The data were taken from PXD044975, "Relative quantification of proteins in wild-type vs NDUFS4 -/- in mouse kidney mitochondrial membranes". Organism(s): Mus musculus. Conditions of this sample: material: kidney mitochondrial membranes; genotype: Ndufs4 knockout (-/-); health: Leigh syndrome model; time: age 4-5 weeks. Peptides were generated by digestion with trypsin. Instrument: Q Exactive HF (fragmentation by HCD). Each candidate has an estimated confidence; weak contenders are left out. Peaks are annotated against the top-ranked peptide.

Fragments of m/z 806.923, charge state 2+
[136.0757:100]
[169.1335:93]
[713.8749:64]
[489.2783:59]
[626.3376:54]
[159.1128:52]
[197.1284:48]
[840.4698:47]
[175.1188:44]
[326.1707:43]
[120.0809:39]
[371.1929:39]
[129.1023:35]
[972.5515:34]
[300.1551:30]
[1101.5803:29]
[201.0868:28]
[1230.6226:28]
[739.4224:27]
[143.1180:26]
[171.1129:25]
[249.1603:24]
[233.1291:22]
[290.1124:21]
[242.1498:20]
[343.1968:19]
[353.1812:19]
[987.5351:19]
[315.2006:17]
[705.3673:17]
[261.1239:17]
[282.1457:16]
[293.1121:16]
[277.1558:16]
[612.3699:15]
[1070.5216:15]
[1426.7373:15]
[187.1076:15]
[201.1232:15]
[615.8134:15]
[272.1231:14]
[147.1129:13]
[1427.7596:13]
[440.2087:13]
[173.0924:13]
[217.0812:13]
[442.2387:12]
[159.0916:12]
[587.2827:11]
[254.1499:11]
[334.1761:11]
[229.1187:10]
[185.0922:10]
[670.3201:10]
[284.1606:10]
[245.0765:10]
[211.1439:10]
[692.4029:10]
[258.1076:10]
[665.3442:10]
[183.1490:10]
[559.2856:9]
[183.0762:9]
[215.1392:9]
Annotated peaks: {"175.1188": "y1 +R", "489.2783": "y5", "626.3376": "y6 +H", "739.4224": "y7 +I", "840.4698": "y8 +T", "987.5351": "y9 +F", "1101.5803": "y10 +N", "1230.6226": "y11 +E", "615.8134": "y11^2+", "665.3442": "y12^2+ +V", "1426.7373": "y13 +P", "713.8749": "y13^2+", "187.1076": "b2 +SV", "284.1606": "b3 +P", "705.3673": "y13-17^2+", "159.1128": "a2", "326.1707": "int(PVE)", "587.2827": "int(PVENF)", "120.0809": "imm. F"}
Putative peptide: SVPVENFTIHGGLSR
Confidence in the match: 0.99
Other contenders: none in contention
Formula: C71H113N21O22
Calculated monoisotopic mass: 1611.8369 Da
Share of listed intensity explained: 39%
Bond coverage: 10 of 14
Protein: 2-oxoglutarate dehydrogenase complex component E1 (Ogdh, Q60597)
Location: 623-637
Neutral mass: 1611.831 Da
Termini: one end was not made by the enzyme
Residues whose order the peaks leave open: S1-V2, G11-S14